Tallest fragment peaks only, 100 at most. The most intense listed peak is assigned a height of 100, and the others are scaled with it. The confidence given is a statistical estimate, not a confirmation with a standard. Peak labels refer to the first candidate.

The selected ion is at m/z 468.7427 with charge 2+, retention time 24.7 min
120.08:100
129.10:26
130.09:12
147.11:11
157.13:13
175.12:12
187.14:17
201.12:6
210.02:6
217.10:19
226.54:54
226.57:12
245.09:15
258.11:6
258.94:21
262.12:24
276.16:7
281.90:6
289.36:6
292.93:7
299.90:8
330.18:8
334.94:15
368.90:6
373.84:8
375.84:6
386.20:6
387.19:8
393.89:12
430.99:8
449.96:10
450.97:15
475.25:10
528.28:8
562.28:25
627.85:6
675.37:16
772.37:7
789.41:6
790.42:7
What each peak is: 120.08 immonium F, 129.10 y1-H2O+, 130.09 y1-NH3+, 147.11 y1+, 201.12 int IS, 245.09 b2-NH3+, 258.11 int QE, 262.12 b2+, 276.16 y2+, 386.20 y3-H2O+, 387.19 y3-NH3+, 475.25 y4+, 562.28 y5+, 675.37 y6+, 772.37 b7-H2O+, 789.41 y7+
Putative peptide: FNISAQEK, very strong, 99%
Elemental formula: C41H65N11O14
Error: -0.4 ppm
Share of listed intensity explained: 50%
Backbone bonds with an ion: 6 of 7
Observed mass: 935.471 Da
Order not shown by the fragments: A5-Q6

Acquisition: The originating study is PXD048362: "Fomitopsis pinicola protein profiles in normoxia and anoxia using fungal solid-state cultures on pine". The biological source of the sample is Fomitopsis pinicola. Digestion enzyme: trypsin. The mass spectrometer was Orbitrap Exploris 480.